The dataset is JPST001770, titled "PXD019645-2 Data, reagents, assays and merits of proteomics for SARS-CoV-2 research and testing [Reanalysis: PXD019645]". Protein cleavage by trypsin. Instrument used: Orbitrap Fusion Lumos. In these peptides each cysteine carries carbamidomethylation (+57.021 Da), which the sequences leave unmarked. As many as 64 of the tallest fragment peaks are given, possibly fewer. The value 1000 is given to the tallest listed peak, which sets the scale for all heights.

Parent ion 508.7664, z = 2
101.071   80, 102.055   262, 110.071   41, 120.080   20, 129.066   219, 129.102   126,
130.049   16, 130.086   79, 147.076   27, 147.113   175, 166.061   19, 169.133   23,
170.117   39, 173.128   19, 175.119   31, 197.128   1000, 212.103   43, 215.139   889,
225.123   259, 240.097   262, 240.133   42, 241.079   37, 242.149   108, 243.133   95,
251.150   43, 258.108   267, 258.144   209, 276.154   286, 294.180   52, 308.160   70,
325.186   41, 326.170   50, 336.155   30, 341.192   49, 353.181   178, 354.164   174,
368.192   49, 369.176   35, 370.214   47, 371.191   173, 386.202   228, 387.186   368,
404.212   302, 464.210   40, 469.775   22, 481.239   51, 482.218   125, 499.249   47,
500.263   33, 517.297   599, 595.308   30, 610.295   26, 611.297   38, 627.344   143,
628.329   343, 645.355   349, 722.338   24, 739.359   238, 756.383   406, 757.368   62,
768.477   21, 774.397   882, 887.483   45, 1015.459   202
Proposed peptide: EIEQLQEK - 0.99
Modified residues: none
Calculated mass: 1015.5186 Da
Bonds covered: 7 of 7
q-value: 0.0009
Neutral mass: 1015.518 Da
Annotated peaks: 101.071 Q immonium, 102.055 a1, 129.102 y1-H2O, 130.086 y1-NH3, 147.113 y1, 215.139 a2, 225.123 b2-H2O, 240.097 internal EQ-H2O, 242.149 internal QL, 243.133 b2, 258.108 internal EQ, 258.144 y2-H2O, 276.154 y2, 353.181 internal IEQ-H2O, 354.164 b3-H2O, 371.191 internal IEQ, 386.202 y3-H2O, 387.186 y3-NH3, 404.212 y3, 482.218 b4-H2O, 499.249 internal EQLQ, 517.297 y4, 595.308 b5-H2O, 627.344 y5-H2O, 628.329 y5-NH3, 645.355 y5, 756.383 y6-H2O, 757.368 y6-NH3, 774.397 y6, 887.483 y7